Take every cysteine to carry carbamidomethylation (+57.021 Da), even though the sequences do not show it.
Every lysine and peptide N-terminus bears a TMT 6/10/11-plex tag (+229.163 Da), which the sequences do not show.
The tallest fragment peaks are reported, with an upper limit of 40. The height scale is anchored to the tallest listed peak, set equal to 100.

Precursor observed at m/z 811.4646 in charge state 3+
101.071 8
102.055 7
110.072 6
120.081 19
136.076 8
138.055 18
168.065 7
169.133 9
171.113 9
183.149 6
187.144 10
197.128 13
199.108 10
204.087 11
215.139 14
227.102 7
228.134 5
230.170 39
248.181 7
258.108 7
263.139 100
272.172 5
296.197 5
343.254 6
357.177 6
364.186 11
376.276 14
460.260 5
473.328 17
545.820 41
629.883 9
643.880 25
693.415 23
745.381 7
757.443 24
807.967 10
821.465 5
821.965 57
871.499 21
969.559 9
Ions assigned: immonium Q at 101.071; immonium E at 102.055; immonium F at 120.081; internal-PV-CO at 169.133; internal-TP-CO at 171.113; internal-LT-CO at 187.144; internal-PV at 197.128; internal-TP at 199.108; internal-LT at 215.139; internal-VQ at 228.134; tag ion at 230.170; internal-QE at 258.108; y2+ at 263.139; internal-PVV at 296.197; internal-VQE at 357.177; y3+ at 364.186; b2+ at 460.260; b5++ at 545.820; b7++ at 643.880; b8++ at 693.415; b9++ at 757.443; b10++ at 821.965; b11++ at 871.499; b13-H2O++ at 969.559
Sequence: TECIKPVVQEVLTITPF
Match probability: 0.99
PTMs: only the fixed ones
Cleavages seen: 9 of 16
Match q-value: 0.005
Neutral mass: 2431.372 Da
Order not fixed by the main ion series: T1-E2, C3-K5, P6-V7, L12-I14, P16-F17

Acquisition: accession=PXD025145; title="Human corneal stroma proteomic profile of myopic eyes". The sample originates from Homo sapiens. Sample details: run type: fraction series; material: corneal stroma tissue (surgical lenticule); clinical group: myopia; tmt channels: low myopia (3 pools) and high myopia (3 pools); fraction: fraction 14. Digest: trypsin. For these measurements the instrument was Q Exactive and fragmentation was done by HCD.